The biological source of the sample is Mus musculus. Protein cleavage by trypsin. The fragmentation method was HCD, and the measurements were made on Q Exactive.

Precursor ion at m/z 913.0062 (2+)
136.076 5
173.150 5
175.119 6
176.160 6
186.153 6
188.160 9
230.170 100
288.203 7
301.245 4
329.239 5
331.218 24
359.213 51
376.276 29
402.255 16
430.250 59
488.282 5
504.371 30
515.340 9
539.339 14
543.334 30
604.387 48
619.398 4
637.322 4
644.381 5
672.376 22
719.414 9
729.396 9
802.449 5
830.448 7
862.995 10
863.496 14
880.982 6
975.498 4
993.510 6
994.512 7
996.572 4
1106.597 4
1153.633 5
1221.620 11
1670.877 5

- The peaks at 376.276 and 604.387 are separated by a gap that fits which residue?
  The residue matching the gap of 228.111 is lysine (K) with succinylation, residue mass 228.111.

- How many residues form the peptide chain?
  It contains 11 residues.

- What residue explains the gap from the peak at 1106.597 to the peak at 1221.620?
  Peak-to-peak difference 115.023; matches aspartate (D), residue mass 115.027.

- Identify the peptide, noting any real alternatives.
  [TMT6plex]-EAIEGTYIDK[Succinyl]K[TMT6plex] (90%)

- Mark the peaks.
  cleaved tag 230.170
b2 430.250
b1 359.213
y2 604.387
b3 543.334
y1 376.276
a1 331.218
b4 672.376
a2 402.255
b9 1221.620
a3 515.340
y3 719.414
b5 729.396
b6 830.448
b7 isotope 994.512
b7 993.510
Y immonium 136.076
a4 644.381
a6 802.449
y7 1153.633
b7-H2O 975.498
b8 1106.597

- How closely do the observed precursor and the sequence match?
  Theory gives m/z 913.0034; the error is then +3.1 ppm.

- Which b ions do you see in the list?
  b1, b2, b3, b4, b5, b6, b7, b8 and b9.